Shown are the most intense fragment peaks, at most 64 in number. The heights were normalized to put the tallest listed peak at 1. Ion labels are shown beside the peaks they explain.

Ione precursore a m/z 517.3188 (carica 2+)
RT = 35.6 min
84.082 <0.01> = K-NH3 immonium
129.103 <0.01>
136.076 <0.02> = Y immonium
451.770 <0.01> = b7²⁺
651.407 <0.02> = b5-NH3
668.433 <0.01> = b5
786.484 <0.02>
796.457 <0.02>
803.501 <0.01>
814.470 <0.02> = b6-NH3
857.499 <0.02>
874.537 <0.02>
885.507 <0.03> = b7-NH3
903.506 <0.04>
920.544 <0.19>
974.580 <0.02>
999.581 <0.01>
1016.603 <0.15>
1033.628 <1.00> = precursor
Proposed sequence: RNRLKYAL
Assignment confidence: 90%
Modified residues: none; Calculated mass: 1032.6192 Da; Intensity explained: 69%; Cleavages seen: 2 of 7; Neutral mass: 1032.623 Da; Order not fixed by the main ion series: R1-K5, Y6-A7

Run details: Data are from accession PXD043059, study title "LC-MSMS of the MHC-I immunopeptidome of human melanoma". Taxon: Homo sapiens. Experimental condition: extract: MHC class I immunoprecipitated peptides. The analysis was done without digesting the sample with a protease. Acquisition instrument: orbitrap.